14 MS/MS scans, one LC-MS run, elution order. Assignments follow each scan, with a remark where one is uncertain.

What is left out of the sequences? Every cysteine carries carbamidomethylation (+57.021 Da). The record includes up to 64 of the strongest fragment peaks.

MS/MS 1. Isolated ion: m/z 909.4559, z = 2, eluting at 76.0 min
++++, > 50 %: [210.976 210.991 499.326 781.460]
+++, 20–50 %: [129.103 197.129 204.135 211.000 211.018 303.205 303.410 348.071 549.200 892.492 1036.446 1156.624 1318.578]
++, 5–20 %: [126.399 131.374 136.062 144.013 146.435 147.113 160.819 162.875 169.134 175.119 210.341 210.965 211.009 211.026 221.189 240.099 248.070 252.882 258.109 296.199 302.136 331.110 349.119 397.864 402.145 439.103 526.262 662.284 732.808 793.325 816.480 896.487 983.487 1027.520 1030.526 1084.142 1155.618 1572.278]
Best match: SCTAEIMKDPGQPVVGK selected as M+1
Estimated confidence: 0.99
Cleavages seen: 11 of 16
Identified fragments:
y(1) +K 147.113
y(2) +G 204.135
y(3) +V 303.205
y(5) +PV 499.326
y(8) +PGQ 781.460
y(9) +D 896.487
y(11) +MK 1155.618
b(2) +SC 248.070
b(3) +T 349.119
b(5) +AE 549.200
b(6) +I 662.284
b(7) +M 793.325
b(9) +KD 1036.446
b(12) +PGQ 1318.578
y(1)-H2O 129.103
b(3)-H2O 331.110
b(4)-H2O 402.145
internal PVV 296.199
internal TAE 302.136
y(11)+i 1156.624

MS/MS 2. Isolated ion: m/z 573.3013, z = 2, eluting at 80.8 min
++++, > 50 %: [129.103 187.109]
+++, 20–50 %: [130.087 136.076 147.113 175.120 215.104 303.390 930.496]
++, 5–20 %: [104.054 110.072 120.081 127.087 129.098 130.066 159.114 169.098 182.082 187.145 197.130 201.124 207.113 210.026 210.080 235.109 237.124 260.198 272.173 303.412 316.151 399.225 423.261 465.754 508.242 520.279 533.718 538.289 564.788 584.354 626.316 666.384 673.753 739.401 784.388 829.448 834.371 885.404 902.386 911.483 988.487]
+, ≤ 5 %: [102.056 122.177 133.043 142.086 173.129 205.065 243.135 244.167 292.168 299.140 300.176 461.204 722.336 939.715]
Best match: DVTYKDYLK selected as M+1
Estimated confidence: 0.99
Cleavages seen: 7 of 8
Identified fragments:
y(1) +K 147.113
y(2) +L 260.198
y(3) +Y 423.261
y(4) +D 538.289
y(5) +K 666.384
y(6) +Y 829.448
y(7) +T 930.496
y(7)(2+) 465.754
b(2) +DV 215.104
b(3) +T 316.151
b(6) +YKD 722.336
b(7) +Y 885.404
y(1)-H2O 129.103
y(1)-NH3 130.087
y(4)-H2O 520.279
b(4)-H2O 461.204
a(2) 187.109
internal VT-CO 173.129
internal VT 201.124
internal YK 292.168
internal TYKD 508.242
imm(Y) 136.076

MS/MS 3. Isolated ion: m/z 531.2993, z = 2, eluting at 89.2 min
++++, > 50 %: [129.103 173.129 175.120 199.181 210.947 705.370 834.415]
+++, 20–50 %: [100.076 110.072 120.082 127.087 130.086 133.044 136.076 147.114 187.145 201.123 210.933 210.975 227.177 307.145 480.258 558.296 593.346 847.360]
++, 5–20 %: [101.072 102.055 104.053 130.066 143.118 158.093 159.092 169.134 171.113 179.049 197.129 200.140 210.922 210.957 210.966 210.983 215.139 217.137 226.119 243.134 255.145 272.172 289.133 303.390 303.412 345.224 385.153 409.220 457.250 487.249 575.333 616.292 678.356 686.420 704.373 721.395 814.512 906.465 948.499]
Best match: LLEFTNAPR selected as M+1
Estimated confidence: 0.99
Cleavages seen: 6 of 8
Identified fragments:
y(1) +R 175.120
y(2) +P 272.172
y(4) +NA 457.250
y(5) +T 558.296
y(6) +F 705.370
y(7) +E 834.415
b(2) +LL 227.177
y(1)-NH3 158.093
y(2)-NH3 255.145
a(2) 199.181
imm(E) 102.055
imm(F) 120.082

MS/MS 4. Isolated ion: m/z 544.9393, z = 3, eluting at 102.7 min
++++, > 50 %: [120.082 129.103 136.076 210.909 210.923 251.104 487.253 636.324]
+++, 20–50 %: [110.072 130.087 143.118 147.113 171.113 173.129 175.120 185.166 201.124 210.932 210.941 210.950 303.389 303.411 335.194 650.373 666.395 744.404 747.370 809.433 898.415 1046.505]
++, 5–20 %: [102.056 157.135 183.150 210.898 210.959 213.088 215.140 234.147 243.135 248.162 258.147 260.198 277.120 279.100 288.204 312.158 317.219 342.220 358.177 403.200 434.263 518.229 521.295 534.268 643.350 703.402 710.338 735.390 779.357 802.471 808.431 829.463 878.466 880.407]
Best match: SGIETVTSTVDSVTSK plus a sodium ion in place of a proton (+21.982 Da), site not determined
Estimated confidence: 0.90
Identified fragments:
y(1) +K 147.113
y(2) +S 234.147
y(3) +T 335.194
y(4) +V 434.263
y(5) +S 521.295
y(6) +D 636.324
y(7) +V 735.390
b(3) +SGI 258.147
b(7) 710.338
b(9) +ST 898.415
y(1)-H2O 129.103
y(1)-NH3 130.087
b(8)-H2O 779.357
b(9)-H2O 880.407

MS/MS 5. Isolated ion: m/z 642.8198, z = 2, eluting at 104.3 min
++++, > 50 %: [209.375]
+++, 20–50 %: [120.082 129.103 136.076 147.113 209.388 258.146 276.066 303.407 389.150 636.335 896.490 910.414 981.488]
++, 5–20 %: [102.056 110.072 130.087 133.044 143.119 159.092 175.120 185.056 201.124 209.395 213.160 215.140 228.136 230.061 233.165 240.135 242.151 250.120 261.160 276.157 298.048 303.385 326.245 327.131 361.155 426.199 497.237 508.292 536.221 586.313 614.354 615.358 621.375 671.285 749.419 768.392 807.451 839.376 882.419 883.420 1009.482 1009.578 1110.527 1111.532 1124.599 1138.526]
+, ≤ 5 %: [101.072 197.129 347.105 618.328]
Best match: no reliable match

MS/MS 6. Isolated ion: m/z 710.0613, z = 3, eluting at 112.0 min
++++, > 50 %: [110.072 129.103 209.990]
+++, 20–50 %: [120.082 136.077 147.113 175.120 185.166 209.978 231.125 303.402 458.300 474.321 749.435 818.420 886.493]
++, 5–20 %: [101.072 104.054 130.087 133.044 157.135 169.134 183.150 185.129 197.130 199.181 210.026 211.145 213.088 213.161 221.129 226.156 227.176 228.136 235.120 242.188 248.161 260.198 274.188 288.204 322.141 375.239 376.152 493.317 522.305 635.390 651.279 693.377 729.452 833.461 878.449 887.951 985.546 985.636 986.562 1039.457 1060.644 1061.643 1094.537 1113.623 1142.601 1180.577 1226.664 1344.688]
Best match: ILKHPDYFQVHNLFTVR selected as M+1
Estimated confidence: 0.99
Cleavages seen: 11 of 16
Identified fragments:
y(1) +R 175.120
y(2) +V 274.188
y(3) +T 375.239
y(4) +F 522.305
y(5) +L 635.390
y(6) +N 749.435
y(7) +H 886.493
y(9) +QV 1113.623
y(13)(2+) 818.420
b(2) +IL 227.176
b(9) 1142.601
b(3)-H2O(2+) 169.134
b(4)-H2O 474.321
a(2) 199.181
internal PDY 376.152
internal PDYFQ 651.279
imm(Q) 101.072
imm(H) 110.072
imm(F) 120.082
imm(Y) 136.077

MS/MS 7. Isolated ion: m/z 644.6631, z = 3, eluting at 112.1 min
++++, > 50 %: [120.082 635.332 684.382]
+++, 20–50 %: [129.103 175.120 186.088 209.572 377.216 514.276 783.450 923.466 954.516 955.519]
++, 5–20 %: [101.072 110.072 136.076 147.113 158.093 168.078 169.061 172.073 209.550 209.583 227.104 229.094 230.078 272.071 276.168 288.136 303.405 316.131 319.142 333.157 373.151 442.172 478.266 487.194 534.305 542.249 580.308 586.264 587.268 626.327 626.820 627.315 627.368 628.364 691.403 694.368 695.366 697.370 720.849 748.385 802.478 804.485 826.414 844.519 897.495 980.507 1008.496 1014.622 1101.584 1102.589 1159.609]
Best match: FREMIAPYPEYYVPR selected as M+1
Estimated confidence: 0.85
Cleavages seen: 6 of 14
Identified fragments:
y(1) +R 175.120
y(4) +YVP 534.305
y(5) +Y 697.370
y(6) +E 826.414
y(7) +P 923.466
b(6) 748.385
b(8) +PY 1008.496
y(1)-NH3 158.093
a(8) 980.507
imm(F) 120.082
imm(Y) 136.076

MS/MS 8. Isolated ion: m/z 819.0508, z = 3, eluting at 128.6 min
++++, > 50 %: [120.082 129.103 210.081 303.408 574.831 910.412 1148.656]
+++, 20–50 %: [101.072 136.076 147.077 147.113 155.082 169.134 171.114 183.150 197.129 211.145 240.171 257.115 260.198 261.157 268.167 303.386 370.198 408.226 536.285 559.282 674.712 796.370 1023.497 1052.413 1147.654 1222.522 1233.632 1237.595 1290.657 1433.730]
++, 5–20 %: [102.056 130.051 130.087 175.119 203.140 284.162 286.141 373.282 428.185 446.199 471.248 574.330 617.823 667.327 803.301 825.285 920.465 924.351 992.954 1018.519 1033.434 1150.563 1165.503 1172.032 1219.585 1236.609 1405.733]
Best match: IGDGQGCDVQIGPLINEMQFNK with a sodium ion in place of a proton (+21.982 Da) (unlocalised)
Estimated confidence: 0.90
Identified fragments:
y(1) +K 147.113
y(2) +N 261.157
y(3) +F 408.226
y(4) +Q 536.285
y(5) +M 667.327
y(6) +E 796.370
y(7) +N 910.412
y(8) +I 1023.497
y(10) +PL 1233.632
y(11) +G 1290.657
b(2) +IG 171.114
b(3) +D 286.141
b(8) 825.285
b(9) +V 924.351
b(10) +Q 1052.413
b(11) +I 1165.503
b(12) +G 1222.522
y(1)-H2O 129.103
y(1)-NH3 130.087
internal IGP 268.167
imm(Q) 101.072
imm(E) 102.056
imm(F) 120.082

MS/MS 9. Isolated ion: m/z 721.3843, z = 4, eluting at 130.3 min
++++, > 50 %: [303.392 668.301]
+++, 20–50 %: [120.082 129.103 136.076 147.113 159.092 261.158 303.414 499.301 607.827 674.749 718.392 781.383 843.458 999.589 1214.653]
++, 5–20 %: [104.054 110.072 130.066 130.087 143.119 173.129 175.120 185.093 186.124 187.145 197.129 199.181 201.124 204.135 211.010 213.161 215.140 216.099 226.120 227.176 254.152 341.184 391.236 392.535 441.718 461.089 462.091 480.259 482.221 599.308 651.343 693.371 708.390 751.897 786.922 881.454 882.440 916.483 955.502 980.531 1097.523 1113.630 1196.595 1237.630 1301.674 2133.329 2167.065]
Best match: HMVNWITTNVLASISPQQEKETLNK selected as M+1
Estimated confidence: 0.90
Cleavages seen: 11 of 24
Identified fragments:
y(1) +K 147.113
y(2) +N 261.158
y(10) 1214.653
y(10)(2+) 607.827
y(11) +S 1301.674
y(11)(2+) 651.343
y(14)(2+) +ASI 786.922
y(15)(2+) +L 843.458
b(4) 482.221
b(5) +W 668.301
b(6) +I 781.383
b(7) +T 882.440
b(7)(2+) 441.718
b(9) +TN 1097.523
b(10) +V 1196.595
y(1)-H2O 129.103
y(1)-NH3 130.087
y(10)-NH3(2+) 599.308
imm(M) 104.054
imm(H) 110.072
imm(W) 159.092

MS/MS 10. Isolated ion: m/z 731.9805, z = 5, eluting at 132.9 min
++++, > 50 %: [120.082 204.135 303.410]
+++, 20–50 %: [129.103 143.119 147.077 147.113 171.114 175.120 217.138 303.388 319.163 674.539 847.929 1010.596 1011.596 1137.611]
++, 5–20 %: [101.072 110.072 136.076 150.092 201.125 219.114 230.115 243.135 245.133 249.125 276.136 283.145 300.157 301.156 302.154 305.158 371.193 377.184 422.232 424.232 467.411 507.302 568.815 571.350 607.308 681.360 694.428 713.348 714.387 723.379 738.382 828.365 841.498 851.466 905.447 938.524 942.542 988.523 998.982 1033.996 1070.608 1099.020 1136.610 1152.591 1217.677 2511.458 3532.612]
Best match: KPLNQIFTQFAGLEAADDGSGDVKYHLGTYIER selected as M+2
Estimated confidence: 0.90
Cleavages seen: 13 of 32
Identified fragments:
y(1) +R 175.120
y(5) 681.360
y(6) +G 738.382
y(7) +L 851.466
y(8) +H 988.523
y(15)(2+) 847.929
y(16)(2+) +D 905.447
y(19)(2+) +AAD 1033.996
b(6) 694.428
b(7) +F 841.498
b(8) +T 942.542
b(9) +Q 1070.608
b(10) +F 1217.677
internal FAG 276.136
internal GLE 300.157
internal AGLE 371.193
internal FTQ 377.184
imm(Q) 101.072
imm(H) 110.072
imm(F) 120.082
imm(Y) 136.076

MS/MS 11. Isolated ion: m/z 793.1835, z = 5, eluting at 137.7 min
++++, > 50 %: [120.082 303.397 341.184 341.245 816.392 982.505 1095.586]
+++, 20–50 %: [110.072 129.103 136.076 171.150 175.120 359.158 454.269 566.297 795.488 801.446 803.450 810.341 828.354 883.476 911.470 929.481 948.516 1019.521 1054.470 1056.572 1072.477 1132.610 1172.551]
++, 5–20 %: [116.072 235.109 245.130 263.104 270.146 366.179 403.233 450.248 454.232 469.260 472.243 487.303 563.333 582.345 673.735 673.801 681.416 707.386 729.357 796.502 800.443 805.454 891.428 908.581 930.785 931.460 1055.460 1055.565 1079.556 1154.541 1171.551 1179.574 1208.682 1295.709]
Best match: EGFEHLDPFVPIHVENYTDKEFHSYISYYLDR selected as M+2
Estimated confidence: 0.85
Runners-up: EGFEHLDPFVPIHVEN(deam)YTDKEFHSYISYYLDR selected as M+1, 0.05
Cleavages seen: 10 of 31
Identified fragments under the best match:
y(1) +R 175.120
y(3) +LD 403.233
y(4) +Y 566.297
y(5) +Y 729.357
y(6) +S 816.392
y(7) +I 929.481
y(9) +SY 1179.574
b(7) 828.354
b(9) +PF 1072.477
b(10) +V 1171.551
y(7)-H2O 911.470
b(7)-H2O 810.341
b(9)-H2O 1054.470
internal HLD 366.179
imm(H) 110.072
imm(F) 120.082
imm(Y) 136.076
b(10)+i 1172.551

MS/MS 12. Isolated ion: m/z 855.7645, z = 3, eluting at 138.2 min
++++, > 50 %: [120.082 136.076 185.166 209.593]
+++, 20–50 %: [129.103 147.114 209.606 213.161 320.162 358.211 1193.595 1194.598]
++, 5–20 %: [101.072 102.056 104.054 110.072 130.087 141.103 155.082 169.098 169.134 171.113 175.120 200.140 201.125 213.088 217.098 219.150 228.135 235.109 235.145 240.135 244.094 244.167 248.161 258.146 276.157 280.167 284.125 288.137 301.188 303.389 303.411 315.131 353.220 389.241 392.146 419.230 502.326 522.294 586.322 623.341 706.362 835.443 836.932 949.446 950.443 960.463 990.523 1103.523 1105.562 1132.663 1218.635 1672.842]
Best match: LVFSAQDMPDLELDFEKLDGPGK selected as M+1
Estimated confidence: 0.85
Cleavages seen: 9 of 22
Identified fragments:
y(1) +K 147.114
y(3) +PG 301.188
y(4) +G 358.211
y(6) +LD 586.322
y(9) +FEK 990.523
y(10) +D 1105.562
y(11) +L 1218.635
y(15) 1672.842
y(15)(2+) 836.932
b(2) +LV 213.161
y(1)-H2O 129.103
y(1)-NH3 130.087
a(2) 185.166
internal AQD 315.131
internal DFE 392.146
imm(Q) 101.072
imm(E) 102.056
imm(M) 104.054
imm(F) 120.082

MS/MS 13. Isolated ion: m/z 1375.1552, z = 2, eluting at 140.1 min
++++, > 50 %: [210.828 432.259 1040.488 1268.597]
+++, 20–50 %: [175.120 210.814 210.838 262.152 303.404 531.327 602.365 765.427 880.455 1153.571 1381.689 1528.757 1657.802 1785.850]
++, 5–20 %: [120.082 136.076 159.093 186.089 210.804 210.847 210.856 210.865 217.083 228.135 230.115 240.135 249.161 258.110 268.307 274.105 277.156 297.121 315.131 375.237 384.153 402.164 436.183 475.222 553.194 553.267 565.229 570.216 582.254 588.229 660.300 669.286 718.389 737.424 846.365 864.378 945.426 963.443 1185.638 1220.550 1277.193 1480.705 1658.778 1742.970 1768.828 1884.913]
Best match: IYSEGQGEVQEFIDICDYAVGLSR selected as M+1
Estimated confidence: 0.99
Cleavages seen: 17 of 23
Identified fragments:
y(1) +R 175.120
y(2) +S 262.152
y(3) +L 375.237
y(4) +G 432.259
y(5) +V 531.327
y(6) +A 602.365
y(7) +Y 765.427
y(8) +D 880.455
y(9) +C 1040.488
y(10) +I 1153.571
y(11) +D 1268.597
y(12) +I 1381.689
y(13) +F 1528.757
y(14) +E 1657.802
y(15) +Q 1785.850
y(16) +V 1884.913
b(2) +IY 277.156
b(8) 864.378
b(9) +V 963.443
b(11) +QE 1220.550
b(13) +FI 1480.705
y(15)-NH3 1768.828
b(4)-H2O 475.222
b(6)-H2O 660.300
b(8)-H2O 846.365
a(2) 249.161
internal GQ 186.089
internal SE 217.083
internal VQ 228.135
internal QE-CO 230.115
internal QE 258.110
internal SEG 274.105
internal EGQ-H2O 297.121
internal EGQ 315.131
internal SEGQ 402.164
imm(F) 120.082
imm(Y) 136.076

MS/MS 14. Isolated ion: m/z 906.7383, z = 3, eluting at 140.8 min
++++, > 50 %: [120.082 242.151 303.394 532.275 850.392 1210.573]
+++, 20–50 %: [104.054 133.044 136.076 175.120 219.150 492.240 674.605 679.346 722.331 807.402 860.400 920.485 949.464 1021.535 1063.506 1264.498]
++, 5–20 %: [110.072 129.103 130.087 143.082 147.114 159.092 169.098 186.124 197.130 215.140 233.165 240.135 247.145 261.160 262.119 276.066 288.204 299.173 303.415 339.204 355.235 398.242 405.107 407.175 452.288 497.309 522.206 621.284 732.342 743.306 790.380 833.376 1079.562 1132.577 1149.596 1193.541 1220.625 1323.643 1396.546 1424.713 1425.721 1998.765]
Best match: FVCDPLQCEDMLFNVQTEWMR
Estimated confidence: 0.99
Cleavages seen: 15 of 20
Identified fragments:
y(1) +R 175.120
y(3) +WM 492.240
y(4) +E 621.284
y(5) +T 722.331
y(6) +Q 850.392
y(7) +V 949.464
y(8) +N 1063.506
y(9) +F 1210.573
y(10) +L 1323.643
b(2) +FV 247.145
b(3) +C 407.175
b(4) +D 522.206
b(6) +PL 732.342
b(7) +Q 860.400
b(10) +CED 1264.498
y(9)-NH3 1193.541
a(2) 219.150
internal LF-CO 233.165
internal LQ 242.151
internal LF 261.160
internal FN 262.119
internal CD 276.066
internal PLQ 339.204
internal CED 405.107
internal PLQCED 743.306
imm(M) 104.054
imm(F) 120.082
imm(C(cam)) 133.044
imm(W) 159.092

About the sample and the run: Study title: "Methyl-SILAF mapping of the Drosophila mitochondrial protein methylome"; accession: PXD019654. The analysed material came from Drosophila melanogaster. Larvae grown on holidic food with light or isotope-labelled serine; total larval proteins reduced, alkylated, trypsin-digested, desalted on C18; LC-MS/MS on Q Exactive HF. The protein sample was treated with trypsin for digestion. Which fragmentation method? HCD.